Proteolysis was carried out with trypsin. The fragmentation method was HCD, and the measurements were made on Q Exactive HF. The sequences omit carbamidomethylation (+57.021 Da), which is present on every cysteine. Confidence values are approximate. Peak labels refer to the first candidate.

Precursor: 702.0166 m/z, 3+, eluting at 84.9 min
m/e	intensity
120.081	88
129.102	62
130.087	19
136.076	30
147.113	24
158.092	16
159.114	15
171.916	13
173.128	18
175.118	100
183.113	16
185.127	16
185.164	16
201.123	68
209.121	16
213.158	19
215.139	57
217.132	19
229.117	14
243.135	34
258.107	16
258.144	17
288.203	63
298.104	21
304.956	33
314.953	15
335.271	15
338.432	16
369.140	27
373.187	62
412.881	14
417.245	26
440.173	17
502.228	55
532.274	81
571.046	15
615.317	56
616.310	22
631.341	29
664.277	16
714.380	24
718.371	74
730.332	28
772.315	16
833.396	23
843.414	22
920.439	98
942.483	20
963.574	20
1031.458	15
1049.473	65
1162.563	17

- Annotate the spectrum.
  175.118 → y1 +R
288.203 → y2 +L
417.245 → y3 +E
532.274 → y4 +D
631.341 → y5 +V
718.371 → y6 +S
833.396 → y7 +N[Deamidated]
920.439 → y8 +S
1049.473 → y9 +E
1162.563 → y10 +L
229.117 → b2 +LD
730.332 → b6
843.414 → b7 +L
942.483 → b8 +V
158.092 → y1-17
1031.458 → y9-18
201.123 → a2
185.164 → int(LV-28)
213.158 → int(LV)
215.139 → int(EL-28)
243.135 → int(EL)
258.107 → int(QE)
373.187 → int(PFQ)
502.228 → int(PFQE)
615.317 → int(PFQEL)
714.380 → int(PFQELV)
120.081 → immonium F

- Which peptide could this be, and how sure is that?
  LDPFQELVLESN[Deamidated]SVDELR, secure, 99%

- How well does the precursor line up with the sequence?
  The calculated m/z equals 702.0197; accordingly, the error equals -4.4 ppm.

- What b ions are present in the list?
  b2, b6, b7 and b8.

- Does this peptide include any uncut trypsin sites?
  Count: 0.

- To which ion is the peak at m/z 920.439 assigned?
  m/z: 920.439 | Ion: y8 | Description: the last 8 residues (SNSVDELR), charge 1+